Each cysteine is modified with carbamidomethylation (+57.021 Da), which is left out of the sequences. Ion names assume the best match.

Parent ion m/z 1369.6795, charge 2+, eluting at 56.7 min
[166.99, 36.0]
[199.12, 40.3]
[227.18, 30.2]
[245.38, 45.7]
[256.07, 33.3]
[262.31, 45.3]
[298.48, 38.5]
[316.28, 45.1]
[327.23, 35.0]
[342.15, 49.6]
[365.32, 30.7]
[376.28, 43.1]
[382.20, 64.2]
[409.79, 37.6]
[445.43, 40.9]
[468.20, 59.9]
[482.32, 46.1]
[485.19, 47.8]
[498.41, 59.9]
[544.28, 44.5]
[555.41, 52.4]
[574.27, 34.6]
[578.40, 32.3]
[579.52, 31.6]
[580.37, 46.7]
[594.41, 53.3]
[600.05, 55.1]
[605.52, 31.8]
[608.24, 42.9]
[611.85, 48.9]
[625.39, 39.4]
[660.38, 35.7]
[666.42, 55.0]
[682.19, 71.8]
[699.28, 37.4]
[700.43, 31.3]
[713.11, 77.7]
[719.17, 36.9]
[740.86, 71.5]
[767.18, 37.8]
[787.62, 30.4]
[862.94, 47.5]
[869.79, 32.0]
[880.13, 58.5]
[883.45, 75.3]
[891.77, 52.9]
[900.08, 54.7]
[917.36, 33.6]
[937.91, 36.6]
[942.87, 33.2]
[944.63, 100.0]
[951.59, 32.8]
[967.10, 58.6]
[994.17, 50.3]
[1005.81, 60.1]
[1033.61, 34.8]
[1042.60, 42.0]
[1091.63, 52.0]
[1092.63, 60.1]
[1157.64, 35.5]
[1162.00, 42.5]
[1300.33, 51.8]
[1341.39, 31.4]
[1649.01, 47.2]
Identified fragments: y2 262.31, y9 1091.63, b3 382.20, b5 608.24, b9-18 1042.60
Peptide: YAM(ox)ILPELIGGSADLSPSNLTMWSR - 90%
PTMs: oxidation on M3
Molecular formula: C121H192N30O38S2
Calculated monoisotopic mass: 2737.3455 Da
Error: -0.4 ppm
Share of listed intensity explained: 8%
Bond coverage: 4 of 24
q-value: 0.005

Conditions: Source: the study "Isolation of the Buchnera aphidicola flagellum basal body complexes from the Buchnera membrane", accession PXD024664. Sample species: Buchnera aphidicola str. APS (Acyrthosiphon pisum). Tests a procedure to isolate flagellum basal body complexes from the membrane of the aphid endosymbiont Buchnera aphidicola. Samples were taken at five successive purification steps (lysate, pH 10, first spin, third spin, final pellet) and analysed by proteomics to follow the enrichment of flagellum-related proteins. The sample: strain: APS (symbiont of Acyrthosiphon pisum); material: Buchnera cells isolated from pea aphids; host: Acyrthosiphon pisum line LSR1, 4th instar. Digestion was done with trypsin. Instrument for these spectra: Orbitrap Fusion. Fragment tolerance: 0.5 m/z.